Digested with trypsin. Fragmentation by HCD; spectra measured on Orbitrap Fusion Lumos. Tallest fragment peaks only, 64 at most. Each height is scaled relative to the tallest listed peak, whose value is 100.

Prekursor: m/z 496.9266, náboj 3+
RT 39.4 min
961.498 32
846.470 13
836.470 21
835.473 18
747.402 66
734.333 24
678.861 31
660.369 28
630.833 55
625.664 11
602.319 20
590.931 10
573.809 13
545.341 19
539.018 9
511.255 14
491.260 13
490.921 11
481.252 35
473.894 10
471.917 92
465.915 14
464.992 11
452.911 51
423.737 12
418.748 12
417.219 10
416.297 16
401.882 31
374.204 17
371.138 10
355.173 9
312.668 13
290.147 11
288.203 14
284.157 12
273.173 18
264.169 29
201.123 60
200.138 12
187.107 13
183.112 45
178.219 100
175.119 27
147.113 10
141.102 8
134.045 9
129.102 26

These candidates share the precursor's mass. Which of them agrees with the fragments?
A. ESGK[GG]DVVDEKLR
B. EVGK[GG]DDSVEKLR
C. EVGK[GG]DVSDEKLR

Best fit: C
The b and y ion matches total 6 for A, 11 for B and 14 for C.

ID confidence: 99%
Marked peaks: y1 = 175.12; internal VS = 187.11; y3-17(2+) = 200.14; a2 = 201.12; y4-18(2+) = 264.17; y4(2+) = 273.17; y2 = 288.20; y6(2+) = 374.20; y9(3+) = 401.88; y3 = 416.30; y7(2+) = 423.74; y8(2+) = 481.25; precursor-18(3+) = 490.92; precursor-18(3+) M+1 = 491.26; b4-17 = 511.26; y4 = 545.34; y9(2+) = 602.32; y10(2+) = 630.83; y5 = 660.37; y6 = 747.40; y7 = 846.47; y8 = 961.50